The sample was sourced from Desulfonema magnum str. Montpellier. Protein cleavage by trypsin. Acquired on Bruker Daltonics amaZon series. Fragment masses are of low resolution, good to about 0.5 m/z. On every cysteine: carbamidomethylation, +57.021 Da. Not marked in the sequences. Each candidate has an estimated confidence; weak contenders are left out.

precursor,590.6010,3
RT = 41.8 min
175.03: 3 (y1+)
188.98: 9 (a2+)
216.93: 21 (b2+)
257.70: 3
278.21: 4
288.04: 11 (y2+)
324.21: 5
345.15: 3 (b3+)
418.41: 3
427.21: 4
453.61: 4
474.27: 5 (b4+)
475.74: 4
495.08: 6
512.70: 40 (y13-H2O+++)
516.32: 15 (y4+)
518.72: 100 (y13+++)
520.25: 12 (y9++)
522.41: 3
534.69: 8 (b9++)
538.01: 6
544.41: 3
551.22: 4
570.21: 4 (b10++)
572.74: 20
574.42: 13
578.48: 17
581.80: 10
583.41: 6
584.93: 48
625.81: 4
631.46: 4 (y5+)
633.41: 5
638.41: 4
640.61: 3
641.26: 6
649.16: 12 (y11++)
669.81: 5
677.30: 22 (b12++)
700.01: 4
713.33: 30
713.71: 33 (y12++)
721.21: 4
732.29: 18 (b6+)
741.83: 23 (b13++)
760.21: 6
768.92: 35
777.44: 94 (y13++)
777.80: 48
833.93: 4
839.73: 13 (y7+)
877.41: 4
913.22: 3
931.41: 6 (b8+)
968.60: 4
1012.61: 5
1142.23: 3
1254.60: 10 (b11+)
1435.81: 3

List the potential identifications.
SEQEEEAQHADVEIR
Confidence: 99%

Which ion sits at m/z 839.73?
The ion y7+ accounts for m/z 839.73: the last 7 residues (HADVEIR), charge 1+.

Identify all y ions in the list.
y1, y2, y4, y5, y7, y9, y11, y12 and y13.